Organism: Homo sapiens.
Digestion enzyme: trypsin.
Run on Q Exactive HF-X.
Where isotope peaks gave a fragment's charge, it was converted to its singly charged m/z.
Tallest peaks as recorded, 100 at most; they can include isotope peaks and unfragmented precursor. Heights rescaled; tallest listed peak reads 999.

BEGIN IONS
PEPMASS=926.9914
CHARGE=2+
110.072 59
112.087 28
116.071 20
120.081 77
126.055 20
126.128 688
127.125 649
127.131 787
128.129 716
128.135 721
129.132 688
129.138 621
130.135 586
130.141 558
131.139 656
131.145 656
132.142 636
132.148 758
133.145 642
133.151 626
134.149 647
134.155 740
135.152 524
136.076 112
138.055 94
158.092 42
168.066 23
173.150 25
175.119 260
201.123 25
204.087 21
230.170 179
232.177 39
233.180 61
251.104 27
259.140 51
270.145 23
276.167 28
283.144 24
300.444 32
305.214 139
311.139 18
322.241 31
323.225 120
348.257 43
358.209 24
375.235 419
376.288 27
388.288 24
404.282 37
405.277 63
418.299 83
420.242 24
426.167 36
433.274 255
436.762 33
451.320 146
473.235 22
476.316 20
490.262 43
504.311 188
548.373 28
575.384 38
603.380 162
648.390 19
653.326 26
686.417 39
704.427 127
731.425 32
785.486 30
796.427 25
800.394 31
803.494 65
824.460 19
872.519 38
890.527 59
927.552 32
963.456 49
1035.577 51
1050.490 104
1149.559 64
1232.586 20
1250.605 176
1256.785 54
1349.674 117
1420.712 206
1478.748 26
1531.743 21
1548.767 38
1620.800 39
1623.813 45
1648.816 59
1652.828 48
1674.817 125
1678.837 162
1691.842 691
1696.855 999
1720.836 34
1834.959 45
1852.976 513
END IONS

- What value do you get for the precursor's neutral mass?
  1851.968 Da, from (m/z − 1.00728) × 2.

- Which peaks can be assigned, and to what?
  imm(R-NH3) = 112.087, imm(F) = 120.081, reporter = 126.128, reporter = 127.125, reporter = 127.131, reporter = 128.129, reporter = 128.135, reporter = 129.132, reporter = 129.138, reporter = 130.135, reporter = 130.141, reporter = 131.139, reporter = 131.145, reporter = 132.142, reporter = 132.148, reporter = 133.145, reporter = 133.151, reporter = 134.149, reporter = 134.155, reporter = 135.152, imm(Y) = 136.076, y1-NH3 = 158.092, y1 = 175.119, internal VT = 201.123, internal SY = 251.104, y2-NH3 = 259.140, y2 = 276.167, internal YF-CO = 283.144, cleaved tag = 305.214, internal YF = 311.139, y3-NH3 = 358.209, y3 = 375.235, a1 = 405.277, internal FYD = 426.167, b1 = 433.274, y4-NH3 = 473.235, a2 = 476.316, y4 = 490.262, b2 = 504.311, a3 = 575.384, b3 = 603.380, y5 = 653.326, b4-H2O = 686.417, b4 = 704.427, b5-H2O = 785.486, y6 = 800.394, b5 = 803.494, b6-H2O = 872.519, b6 = 890.527, y7 = 963.456, b7-H2O = 1035.577, y8 = 1050.490, y9 = 1149.559, y10-H2O = 1232.586, y10 = 1250.605, y11 = 1349.674, y12 = 1420.712, b10 = 1478.748, precursor = 1852.976

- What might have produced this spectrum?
  [TMTpro]-QAVTVSYFYDVTR, very strong

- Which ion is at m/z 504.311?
  Assignment for m/z 504.311: b2, i.e. the first 2 residues (QA), charge 1+.

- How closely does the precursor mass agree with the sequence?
  Theory gives m/z 926.9919; the error is then -0.5 ppm.

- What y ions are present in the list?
  y1, y2, y3, y4, y5, y6, y7, y8, y9, y10, y11 and y12.